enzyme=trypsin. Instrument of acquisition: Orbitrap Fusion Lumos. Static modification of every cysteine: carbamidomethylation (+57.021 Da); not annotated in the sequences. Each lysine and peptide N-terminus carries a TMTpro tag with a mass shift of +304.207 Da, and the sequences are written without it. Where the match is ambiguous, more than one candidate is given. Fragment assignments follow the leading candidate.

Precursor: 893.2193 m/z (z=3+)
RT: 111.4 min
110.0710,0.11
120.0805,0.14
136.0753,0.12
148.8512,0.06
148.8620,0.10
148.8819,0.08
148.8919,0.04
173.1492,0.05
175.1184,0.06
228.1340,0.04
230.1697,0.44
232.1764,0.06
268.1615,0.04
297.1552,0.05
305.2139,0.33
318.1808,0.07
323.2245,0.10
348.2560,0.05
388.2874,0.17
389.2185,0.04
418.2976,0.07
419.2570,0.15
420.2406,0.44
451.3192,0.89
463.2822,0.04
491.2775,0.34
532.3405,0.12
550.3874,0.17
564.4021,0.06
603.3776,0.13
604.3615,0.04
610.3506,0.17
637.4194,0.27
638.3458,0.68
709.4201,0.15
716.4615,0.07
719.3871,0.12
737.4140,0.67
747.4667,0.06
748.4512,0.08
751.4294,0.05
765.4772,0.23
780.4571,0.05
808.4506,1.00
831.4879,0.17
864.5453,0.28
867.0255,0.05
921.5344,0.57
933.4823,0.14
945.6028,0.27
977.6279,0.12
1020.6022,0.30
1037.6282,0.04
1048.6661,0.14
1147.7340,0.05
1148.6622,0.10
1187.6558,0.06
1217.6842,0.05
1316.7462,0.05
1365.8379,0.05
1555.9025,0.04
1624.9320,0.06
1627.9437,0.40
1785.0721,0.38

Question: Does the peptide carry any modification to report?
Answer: No, none to report.

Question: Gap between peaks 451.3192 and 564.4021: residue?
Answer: The gap comes to 113.0829. The residue that fits is leucine or isoleucine (L/I), residue mass 113.0841.

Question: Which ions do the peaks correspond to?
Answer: 451.3192 is y1+; 564.4021 is y2+; 945.6028 is y6+; 419.2570 is b1+; 532.3405 is b2+; 603.3776 is b3+; 716.4615 is b4+; 831.4879 is b5+; 1187.6558 is b8+; 867.0255 is b10++; 305.2139 is tag ion

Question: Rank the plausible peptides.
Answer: NLALDINELKPGNLLK (99%)
Likely co-fragmented peptide: DAFVAIVQSVK/2 at m/z 893.04, with 491.2775 is b2+; 550.3874 is y2+; 637.4194 is y3+; 638.3458 is b3+; 737.4140 is b4+; 765.4772 is y4+; 808.4506 is b5+; 864.5453 is y5+; 921.5344 is b6+; 977.6279 is y6+; 1020.6022 is b7+; 1048.6661 is y7+; 1147.7340 is y8+; 1148.6622 is b8+; 1365.8379 is y10+